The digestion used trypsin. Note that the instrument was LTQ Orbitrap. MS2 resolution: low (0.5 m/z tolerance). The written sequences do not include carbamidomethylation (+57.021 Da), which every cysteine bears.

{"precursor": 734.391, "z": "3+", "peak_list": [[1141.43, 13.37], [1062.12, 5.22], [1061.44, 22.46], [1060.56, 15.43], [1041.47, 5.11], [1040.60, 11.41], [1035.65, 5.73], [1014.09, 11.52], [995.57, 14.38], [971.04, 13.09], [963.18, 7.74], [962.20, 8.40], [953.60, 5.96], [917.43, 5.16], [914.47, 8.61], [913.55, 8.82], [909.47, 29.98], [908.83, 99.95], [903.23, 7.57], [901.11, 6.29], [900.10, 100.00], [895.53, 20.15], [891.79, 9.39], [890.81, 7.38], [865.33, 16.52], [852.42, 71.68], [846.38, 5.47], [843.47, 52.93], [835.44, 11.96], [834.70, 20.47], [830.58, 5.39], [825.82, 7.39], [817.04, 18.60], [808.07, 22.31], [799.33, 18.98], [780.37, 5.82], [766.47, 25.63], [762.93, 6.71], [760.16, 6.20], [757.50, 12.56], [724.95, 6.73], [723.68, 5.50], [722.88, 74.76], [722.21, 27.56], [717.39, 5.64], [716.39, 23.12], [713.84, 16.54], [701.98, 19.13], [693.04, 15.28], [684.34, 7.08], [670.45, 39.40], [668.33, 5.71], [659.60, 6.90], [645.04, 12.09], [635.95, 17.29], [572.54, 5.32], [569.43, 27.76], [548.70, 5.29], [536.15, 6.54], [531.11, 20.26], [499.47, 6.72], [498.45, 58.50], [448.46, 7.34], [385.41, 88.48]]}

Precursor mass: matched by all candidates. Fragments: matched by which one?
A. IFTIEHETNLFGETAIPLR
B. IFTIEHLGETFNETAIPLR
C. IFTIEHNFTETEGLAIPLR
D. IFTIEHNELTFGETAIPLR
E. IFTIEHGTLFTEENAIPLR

B, namely IFTIEHLGETFNETAIPLR.

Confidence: near certain
Marked peaks: 385.41 is y3, 498.45 is y4, 569.43 is y5, 670.45 is y6, 913.55 is y8, 1060.56 is y9, 531.11 is y9²⁺, 971.04 is y17²⁺, 1040.60 is b9, 1141.43 is b10, 645.04 is b11²⁺, 701.98 is b12²⁺, 766.47 is b13²⁺, 817.04 is b14²⁺, 852.42 is b15²⁺, 908.83 is b16²⁺, 1014.09 is b18²⁺, 895.53 is y8-H2O, 962.20 is y17-H2O²⁺, 635.95 is b11-H2O²⁺, 693.04 is b12-H2O²⁺, 757.50 is b13-H2O²⁺, 808.07 is b14-H2O²⁺, 843.47 is b15-H2O²⁺, 900.10 is b16-H2O²⁺, 799.33 is y7 or y14²⁺, 499.47 is y4+i, 1041.47 is b9+i